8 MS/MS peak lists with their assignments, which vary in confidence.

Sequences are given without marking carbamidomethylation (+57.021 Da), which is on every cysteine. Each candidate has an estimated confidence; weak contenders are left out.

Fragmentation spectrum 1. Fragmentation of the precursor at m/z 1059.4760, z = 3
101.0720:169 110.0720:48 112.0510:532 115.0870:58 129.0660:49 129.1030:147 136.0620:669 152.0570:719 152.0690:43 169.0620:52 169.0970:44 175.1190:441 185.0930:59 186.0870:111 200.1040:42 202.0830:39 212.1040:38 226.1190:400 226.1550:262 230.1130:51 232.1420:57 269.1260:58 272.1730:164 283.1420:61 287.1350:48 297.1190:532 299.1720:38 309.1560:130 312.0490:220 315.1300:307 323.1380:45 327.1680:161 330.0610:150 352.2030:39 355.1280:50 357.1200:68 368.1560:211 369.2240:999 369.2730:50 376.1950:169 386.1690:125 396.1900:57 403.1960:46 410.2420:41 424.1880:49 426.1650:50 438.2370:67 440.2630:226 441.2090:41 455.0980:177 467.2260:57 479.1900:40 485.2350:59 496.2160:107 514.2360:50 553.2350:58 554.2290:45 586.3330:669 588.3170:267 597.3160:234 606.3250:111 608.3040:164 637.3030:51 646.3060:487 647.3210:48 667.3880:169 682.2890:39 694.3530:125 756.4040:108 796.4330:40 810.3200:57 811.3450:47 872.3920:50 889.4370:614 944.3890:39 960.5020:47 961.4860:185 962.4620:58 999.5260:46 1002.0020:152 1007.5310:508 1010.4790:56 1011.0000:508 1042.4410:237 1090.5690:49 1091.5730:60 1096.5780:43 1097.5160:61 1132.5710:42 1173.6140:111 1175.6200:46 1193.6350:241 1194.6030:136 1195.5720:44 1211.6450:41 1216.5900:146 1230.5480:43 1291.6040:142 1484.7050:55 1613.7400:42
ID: SNTNGSSNGAAPANGTPQTSAPPSGVS[+79.9663]TPIGSGR
Confidence: about even, 55%
Lower-ranked matches: SNTNGSSNGAAPANGTPQTSAPPSGVST[+79.9663]PIGSGR, less likely, 25%; SNTNGSSNGAAPANGTPQTSAPPS[+79.9663]GVSTPIGSGR, less likely, 5%
Same sequence; the site is what is uncertain.
Peak annotations (first sequence):
101.0720 → imm(Q)
175.1190 → y1
200.1040 → int(GAA)
202.0830 → b2
232.1420 → y2
283.1420 → int(PAN)
309.1560 → int(TPQ-H2O)
327.1680 → int(TPQ)
376.1950 → y4
438.2370 → int(PPSGV)
441.2090 → int(PANGT)
479.1900 → int(S[+79.9663]TPI)
485.2350 → int(PQTSA)
586.3330 → y6
597.3160 → y13-H3PO4^2+
637.3030 → y13-H2O^2+
646.3060 → y13^2+
756.4040 → y8-H3PO4
944.3890 → b11-NH3
999.5260 → y11-H3PO4
1010.4790 → y10
1011.0000 → y22-H3PO4^2+
1096.5780 → y12-H3PO4
1097.5160 → y11
1193.6350 → y13-H3PO4
1291.6040 → y13

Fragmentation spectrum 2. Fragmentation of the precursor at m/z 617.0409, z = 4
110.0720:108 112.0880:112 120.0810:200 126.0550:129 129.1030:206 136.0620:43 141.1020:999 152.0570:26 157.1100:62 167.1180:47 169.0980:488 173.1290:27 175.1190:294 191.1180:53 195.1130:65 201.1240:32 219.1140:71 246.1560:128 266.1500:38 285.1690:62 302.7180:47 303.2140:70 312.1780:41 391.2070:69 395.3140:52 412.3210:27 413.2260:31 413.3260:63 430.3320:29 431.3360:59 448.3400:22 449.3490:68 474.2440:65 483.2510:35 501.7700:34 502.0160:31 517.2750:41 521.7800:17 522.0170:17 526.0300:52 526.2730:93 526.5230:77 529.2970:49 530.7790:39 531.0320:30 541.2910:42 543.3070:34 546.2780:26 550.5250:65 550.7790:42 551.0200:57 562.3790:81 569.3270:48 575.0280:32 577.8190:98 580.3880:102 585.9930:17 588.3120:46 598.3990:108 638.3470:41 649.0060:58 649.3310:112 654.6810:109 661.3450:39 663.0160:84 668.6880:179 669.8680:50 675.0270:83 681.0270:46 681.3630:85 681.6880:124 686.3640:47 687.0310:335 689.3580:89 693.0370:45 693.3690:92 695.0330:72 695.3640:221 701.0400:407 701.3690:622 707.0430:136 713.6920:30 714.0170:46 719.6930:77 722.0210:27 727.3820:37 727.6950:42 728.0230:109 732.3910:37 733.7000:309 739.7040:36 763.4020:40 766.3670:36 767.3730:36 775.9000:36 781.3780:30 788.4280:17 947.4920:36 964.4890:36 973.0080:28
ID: APPPGMVRPPPRS[+79.9663]PS[+79.9663]PDRTHR
Confidence: highly likely, 90%
Formula: C99H163N35O33P2S
Error: -0.1 ppm
Peak annotations:
110.0720 → imm(H)
112.0880 → imm(R-NH3)
141.1020 → a2
157.1100 → y1-H2O
169.0980 → b2
175.1190 → y1
266.1500 → b3
285.1690 → y4^2+
312.1780 → y2
391.2070 → y6^2+
413.2260 → y3
541.2910 → int(PGMVR)
569.3270 → y4
638.3470 → int(PPGMVR)
763.4020 → y6-H2O
781.3780 → y13-H3PO4^2+
788.4280 → b8-H2O

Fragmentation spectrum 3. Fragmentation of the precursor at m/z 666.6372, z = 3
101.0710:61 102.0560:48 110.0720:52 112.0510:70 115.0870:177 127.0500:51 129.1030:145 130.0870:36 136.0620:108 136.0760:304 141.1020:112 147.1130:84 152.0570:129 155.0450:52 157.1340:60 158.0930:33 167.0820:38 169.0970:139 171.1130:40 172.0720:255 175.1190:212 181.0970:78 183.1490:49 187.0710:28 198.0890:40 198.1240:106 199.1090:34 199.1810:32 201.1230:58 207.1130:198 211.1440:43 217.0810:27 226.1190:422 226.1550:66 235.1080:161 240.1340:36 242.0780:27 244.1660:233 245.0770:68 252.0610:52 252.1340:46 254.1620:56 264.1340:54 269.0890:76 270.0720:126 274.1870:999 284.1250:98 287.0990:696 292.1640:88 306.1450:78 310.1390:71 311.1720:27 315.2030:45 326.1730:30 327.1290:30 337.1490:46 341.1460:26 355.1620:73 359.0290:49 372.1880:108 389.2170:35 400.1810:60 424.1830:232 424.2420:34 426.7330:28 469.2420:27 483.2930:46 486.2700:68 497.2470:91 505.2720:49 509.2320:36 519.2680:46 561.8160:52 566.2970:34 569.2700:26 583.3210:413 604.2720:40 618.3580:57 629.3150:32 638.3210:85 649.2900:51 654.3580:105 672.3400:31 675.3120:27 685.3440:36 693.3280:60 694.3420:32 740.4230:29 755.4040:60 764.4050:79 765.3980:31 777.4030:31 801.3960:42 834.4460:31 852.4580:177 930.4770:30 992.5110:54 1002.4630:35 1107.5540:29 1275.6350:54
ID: GNDLPQPADGT[+79.9663]PTAPPDVR
Confidence: almost certain, 99%
Formula: C81H129N24O33P
Error: +0.3 ppm
Peak annotations:
101.0710 → imm(Q)
141.1020 → int(PA-CO)
155.0450 → b2-NH3
158.0930 → y1-NH3
169.0970 → int(PA)
171.1130 → int(PT-CO)
172.0720 → b2
175.1190 → y1
181.0970 → int(PT-H2O)
183.1490 → int(LP-CO)
187.0710 → int(AD)
198.1240 → int(PQ-CO)
199.1090 → int(PT)
211.1440 → int(LP)
226.1190 → int(PQ)
269.0890 → b3-H2O
270.0720 → b3-NH3
274.1870 → y2
284.1250 → int(PAD)
287.0990 → b3
292.1640 → y5^2+
310.1390 → int(PPD)
326.1730 → int(DLP)
341.1460 → int(PADG)
372.1880 → y3-NH3
389.2170 → y3
400.1810 → b4
426.7330 → y8^2+
469.2420 → y4-NH3
486.2700 → y4
566.2970 → y5-NH3
583.3210 → y5
638.3210 → y13-H3PO4^2+
654.3580 → y6
755.4040 → y7
834.4460 → y8-H2O
852.4580 → y8
992.5110 → y10-H3PO4
1107.5540 → y11-H3PO4
1275.6350 → y13-H3PO4

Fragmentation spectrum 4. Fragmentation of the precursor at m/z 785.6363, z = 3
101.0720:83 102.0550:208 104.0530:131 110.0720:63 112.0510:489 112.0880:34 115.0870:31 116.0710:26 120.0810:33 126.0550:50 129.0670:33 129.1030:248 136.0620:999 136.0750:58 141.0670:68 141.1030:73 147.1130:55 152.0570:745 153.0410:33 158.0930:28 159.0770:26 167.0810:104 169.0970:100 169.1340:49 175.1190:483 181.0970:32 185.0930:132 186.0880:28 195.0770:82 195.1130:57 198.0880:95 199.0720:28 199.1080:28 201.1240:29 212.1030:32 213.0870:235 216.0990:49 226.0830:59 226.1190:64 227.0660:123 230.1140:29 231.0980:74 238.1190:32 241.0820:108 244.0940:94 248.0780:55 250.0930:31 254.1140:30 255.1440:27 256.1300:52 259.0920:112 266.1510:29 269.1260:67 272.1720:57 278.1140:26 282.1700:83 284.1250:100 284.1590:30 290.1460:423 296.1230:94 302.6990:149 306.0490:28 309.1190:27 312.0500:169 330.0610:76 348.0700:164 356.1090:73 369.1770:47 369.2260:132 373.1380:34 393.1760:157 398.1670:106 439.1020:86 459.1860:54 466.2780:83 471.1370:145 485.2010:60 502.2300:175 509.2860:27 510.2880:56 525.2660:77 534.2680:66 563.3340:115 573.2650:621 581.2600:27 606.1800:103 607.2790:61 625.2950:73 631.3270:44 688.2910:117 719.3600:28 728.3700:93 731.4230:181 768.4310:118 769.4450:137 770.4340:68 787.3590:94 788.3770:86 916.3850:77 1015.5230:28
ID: ETT[+79.9663]PDVGSANEEEMPDAPDDR
Confidence: highly likely, 85%
Formula: C90H140N25O45PS
Error: -1.0 ppm
Peak annotations:
102.0550 → a1
104.0530 → imm(M)
112.0880 → imm(R-NH3)
158.0930 → y1-NH3
175.1190 → y1
198.0880 → int(GSA-H2O)
213.0870 → b2-H2O
216.0990 → int(GSA)
231.0980 → b2
284.1250 → int(PDA)
290.1460 → y2
369.1770 → int(PDVG)
373.1380 → int(NEE)
393.1760 → y7^2+
485.2010 → y4-NH3
502.2300 → y4
573.2650 → y5
606.1800 → b5-H2O
688.2910 → y6
916.3850 → y8

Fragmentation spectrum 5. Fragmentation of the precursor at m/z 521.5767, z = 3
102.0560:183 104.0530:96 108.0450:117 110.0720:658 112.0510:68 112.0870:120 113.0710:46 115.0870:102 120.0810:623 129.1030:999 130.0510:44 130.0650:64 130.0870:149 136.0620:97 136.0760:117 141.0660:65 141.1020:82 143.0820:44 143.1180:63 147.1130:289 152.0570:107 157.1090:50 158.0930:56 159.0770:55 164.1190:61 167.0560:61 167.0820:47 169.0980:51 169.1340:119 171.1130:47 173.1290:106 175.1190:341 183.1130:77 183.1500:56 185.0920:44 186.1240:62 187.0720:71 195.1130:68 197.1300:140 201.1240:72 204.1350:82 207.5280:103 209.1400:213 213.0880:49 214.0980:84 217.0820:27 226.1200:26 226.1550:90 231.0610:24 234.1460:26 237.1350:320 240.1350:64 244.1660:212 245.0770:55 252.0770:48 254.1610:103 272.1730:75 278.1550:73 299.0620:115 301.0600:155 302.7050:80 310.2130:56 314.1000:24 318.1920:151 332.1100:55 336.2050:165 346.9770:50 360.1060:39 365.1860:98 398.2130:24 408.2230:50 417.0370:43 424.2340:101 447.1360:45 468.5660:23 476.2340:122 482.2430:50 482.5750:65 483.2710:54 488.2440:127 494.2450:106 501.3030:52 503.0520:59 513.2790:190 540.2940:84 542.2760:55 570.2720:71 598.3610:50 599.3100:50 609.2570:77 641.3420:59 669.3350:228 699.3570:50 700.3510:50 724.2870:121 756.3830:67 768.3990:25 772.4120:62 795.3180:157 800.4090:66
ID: HVVFGEVADDESMK
Confidence: almost certain, 99%
Formula: C67H103N17O24S
Error: +0.0 ppm
Peak annotations:
102.0560 → imm(E)
104.0530 → imm(M)
110.0720 → imm(H)
120.0810 → imm(F)
129.1030 → y1-H2O
130.0870 → y1-NH3
147.1130 → y1
209.1400 → a2
237.1350 → b2
278.1550 → y2
314.1000 → int(DES-H2O)
318.1920 → b3-H2O
332.1100 → int(DES)
336.2050 → b3
360.1060 → int(DDE)
365.1860 → y3
447.1360 → int(DDES)
483.2710 → b4
540.2940 → b5
609.2570 → y5
641.3420 → a6
669.3350 → b6
724.2870 → y6
768.3990 → b7
795.3180 → y7

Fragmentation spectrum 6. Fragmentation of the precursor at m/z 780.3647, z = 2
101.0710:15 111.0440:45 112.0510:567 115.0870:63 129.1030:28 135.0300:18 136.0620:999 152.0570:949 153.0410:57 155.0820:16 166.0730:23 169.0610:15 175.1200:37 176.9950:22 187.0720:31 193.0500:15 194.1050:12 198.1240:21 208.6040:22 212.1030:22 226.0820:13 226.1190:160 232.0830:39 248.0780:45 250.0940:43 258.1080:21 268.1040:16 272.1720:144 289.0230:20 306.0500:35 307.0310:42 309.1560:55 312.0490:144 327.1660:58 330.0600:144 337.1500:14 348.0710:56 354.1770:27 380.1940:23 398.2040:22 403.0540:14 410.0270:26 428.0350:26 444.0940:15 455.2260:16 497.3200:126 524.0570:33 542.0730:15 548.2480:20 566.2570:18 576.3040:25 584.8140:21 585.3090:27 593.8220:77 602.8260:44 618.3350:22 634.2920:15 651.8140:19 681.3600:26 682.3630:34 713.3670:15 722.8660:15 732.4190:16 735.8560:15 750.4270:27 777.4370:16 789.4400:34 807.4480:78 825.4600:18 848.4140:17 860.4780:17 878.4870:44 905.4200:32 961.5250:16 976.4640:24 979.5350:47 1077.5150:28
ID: EGAPQTAGPSS[+79.9663]PKPR
Confidence: more likely than not, 80%
Lower-ranked matches: EGAPQTAGPS[+79.9663]SPKPR, less likely, 10%
Same sequence; the site is what is uncertain.
Peak annotations (first sequence):
101.0710 → imm(Q)
169.0610 → b2-H2O
175.1200 → y1
187.0720 → b2
258.1080 → b3
272.1720 → y2
337.1500 → b4-H2O
497.3200 → y4
566.2570 → b6-H2O
602.8260 → y12-H3PO4^2+
651.8140 → y12^2+
750.4270 → y7-H3PO4
807.4480 → y8-H3PO4
848.4140 → y7
878.4870 → y9-H3PO4
905.4200 → y8
976.4640 → y9
979.5350 → y10-H3PO4
1077.5150 → y10

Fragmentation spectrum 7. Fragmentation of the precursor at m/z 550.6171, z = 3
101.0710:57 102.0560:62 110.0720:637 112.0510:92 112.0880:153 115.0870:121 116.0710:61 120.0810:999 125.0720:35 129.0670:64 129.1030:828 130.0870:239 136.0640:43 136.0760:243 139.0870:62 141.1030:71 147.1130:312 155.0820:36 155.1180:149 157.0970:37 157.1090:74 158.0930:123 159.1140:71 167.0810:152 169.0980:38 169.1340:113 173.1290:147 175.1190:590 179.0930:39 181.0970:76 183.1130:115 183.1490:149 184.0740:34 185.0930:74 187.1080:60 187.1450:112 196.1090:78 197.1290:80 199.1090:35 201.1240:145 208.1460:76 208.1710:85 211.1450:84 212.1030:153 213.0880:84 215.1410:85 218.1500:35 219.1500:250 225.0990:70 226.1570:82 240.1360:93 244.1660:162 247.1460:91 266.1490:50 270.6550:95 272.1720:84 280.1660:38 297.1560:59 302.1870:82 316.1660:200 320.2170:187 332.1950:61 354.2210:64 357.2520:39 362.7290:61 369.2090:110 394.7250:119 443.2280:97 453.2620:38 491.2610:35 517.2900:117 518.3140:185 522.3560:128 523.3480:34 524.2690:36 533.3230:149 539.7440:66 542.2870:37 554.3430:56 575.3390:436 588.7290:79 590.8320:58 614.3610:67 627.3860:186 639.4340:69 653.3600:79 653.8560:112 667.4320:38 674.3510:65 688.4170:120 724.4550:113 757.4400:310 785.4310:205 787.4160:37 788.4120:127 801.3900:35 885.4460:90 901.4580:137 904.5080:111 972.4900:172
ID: RKSS[+79.9663]LLPNVDQNAK
Confidence: about even, 50%
Lower-ranked matches: RKS[+79.9663]SLLPNVDQNAK, about even, 40%
Same sequence; the site is what is uncertain.
Peak annotations (first sequence):
101.0710 → imm(Q)
112.0880 → imm(R-NH3)
129.1030 → y1-H2O
130.0870 → y1-NH3
147.1130 → y1
201.1240 → y2-NH3
218.1500 → y2
332.1950 → y3
443.2280 → y8^2+
491.2610 → y9-NH3^2+
554.3430 → b5-H3PO4
667.4320 → b6-H3PO4
674.3510 → y6
885.4460 → y8

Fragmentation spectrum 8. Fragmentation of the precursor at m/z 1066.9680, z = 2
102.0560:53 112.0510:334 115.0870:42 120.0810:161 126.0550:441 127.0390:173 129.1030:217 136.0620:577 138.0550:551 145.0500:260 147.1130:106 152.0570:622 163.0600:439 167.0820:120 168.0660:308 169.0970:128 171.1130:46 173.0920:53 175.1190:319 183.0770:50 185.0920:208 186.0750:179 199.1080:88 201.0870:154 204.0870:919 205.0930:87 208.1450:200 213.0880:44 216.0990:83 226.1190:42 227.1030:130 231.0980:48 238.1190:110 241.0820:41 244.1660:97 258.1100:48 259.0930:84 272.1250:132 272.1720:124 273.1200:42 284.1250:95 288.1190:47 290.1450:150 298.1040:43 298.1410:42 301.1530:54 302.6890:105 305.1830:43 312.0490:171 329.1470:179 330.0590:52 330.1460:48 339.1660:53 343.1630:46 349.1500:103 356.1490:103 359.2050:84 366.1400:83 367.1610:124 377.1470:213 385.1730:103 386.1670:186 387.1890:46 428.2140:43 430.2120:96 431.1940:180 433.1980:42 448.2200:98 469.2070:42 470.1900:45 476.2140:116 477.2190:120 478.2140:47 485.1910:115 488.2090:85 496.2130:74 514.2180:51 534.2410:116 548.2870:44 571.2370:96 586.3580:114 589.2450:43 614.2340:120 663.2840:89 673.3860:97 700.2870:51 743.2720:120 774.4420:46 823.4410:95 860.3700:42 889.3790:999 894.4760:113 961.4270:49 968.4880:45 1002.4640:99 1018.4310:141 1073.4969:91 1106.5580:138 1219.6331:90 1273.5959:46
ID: EATTEGEAAAEAIPEEEEEK
Confidence: highly likely, 90%
Formula: C87H137N21O41
Error: -3.1 ppm
Peak annotations:
102.0560 → a1
129.1030 → y1-H2O
147.1130 → y1
173.0920 → a2
183.0770 → b2-H2O
201.0870 → b2
284.1250 → b3-H2O
385.1730 → b4-H2O
387.1890 → y3-H2O
514.2180 → b5-H2O
534.2410 → y4
571.2370 → b6-H2O
589.2450 → b6
663.2840 → y5
860.3700 → b9
889.3790 → y7
1002.4640 → y8
1073.4969 → y9

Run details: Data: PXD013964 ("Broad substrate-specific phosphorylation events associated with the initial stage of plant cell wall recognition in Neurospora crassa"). organism=Neurospora crassa. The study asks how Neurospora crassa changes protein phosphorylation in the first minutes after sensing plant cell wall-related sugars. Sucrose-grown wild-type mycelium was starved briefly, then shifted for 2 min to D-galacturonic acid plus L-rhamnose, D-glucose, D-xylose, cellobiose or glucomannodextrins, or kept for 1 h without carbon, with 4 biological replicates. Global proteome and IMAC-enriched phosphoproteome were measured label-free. The proteins underwent trypsin digestion. Instrument = Q Exactive.